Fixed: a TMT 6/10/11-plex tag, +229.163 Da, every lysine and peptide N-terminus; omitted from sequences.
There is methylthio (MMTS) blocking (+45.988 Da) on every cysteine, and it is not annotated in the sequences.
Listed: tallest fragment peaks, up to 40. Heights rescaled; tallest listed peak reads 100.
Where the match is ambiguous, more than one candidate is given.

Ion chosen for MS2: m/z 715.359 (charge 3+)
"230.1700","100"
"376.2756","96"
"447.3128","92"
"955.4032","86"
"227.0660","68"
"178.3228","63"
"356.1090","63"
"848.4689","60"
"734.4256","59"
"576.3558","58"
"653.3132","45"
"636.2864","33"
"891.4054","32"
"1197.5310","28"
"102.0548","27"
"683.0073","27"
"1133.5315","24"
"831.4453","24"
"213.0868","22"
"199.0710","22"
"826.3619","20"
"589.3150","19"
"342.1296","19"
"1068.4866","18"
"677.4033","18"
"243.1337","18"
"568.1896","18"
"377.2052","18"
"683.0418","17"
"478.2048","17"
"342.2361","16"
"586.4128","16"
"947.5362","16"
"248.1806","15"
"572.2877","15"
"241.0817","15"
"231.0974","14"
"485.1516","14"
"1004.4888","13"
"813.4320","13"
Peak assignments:
| m/z | ion |
|---|---|
| 376.2756 | y1 |
| 447.3128 | y2 |
| 576.3558 | y3 |
| 677.4033 | y4 |
| 734.4256 | y5 |
| 848.4689 | y6 |
| 947.5362 | y7 |
| 377.2052 | b1 |
| 636.2864 | b4 |
| 826.3619 | b5 |
| 955.4032 | b6 |
| 1068.4866 | b7 |
| 1197.5310 | b8 |
| 831.4453 | y6-NH3 |
| 572.2877 | b4-CH4SO |
| 891.4054 | b6-CH4SO |
| 1004.4888 | b7-CH4SO |
| 1133.5315 | b8-CH4SO |
| 213.0868 | int(TE-H2O) |
| 231.0974 | int(TE) |
| 243.1337 | int(EL) |
| 102.0548 | imm. E |
| 230.1700 | tag ion |
Peptide: M(+15.99)SGDW(+3.99)ELEVNGTEAK
Confidence in the match: good
Modified residues: oxidation on M1 and oxidation to kynurenine on W5
Chemical formula: C85[13C]8H148N20[15N]2O33S
Theoretical neutral mass: 2143.0509 Da
Explained intensity: 66%
Bonds covered: 12 of 14
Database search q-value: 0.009
From protein: Complement component 1 Q subcomponent-binding protein, mitochondrial (C1qbp, O35658)
Location: 102-116
Taxon: Mus musculus
Precursor neutral mass: 2143.055 Da
Order not fixed by the main ion series: S2-D4

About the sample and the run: Origin (species): Mus musculus. Recorded for this sample: strain: C57BL/6J; material: quadriceps muscle; extract: TiO2 phosphopeptide enrichment (acetyl-lysine flow-through); sex: female; mixed groups: young, aged, aged + Corylin, pooled reference. Protease for the digest: trypsin. Instrument: Orbitrap Fusion Lumos.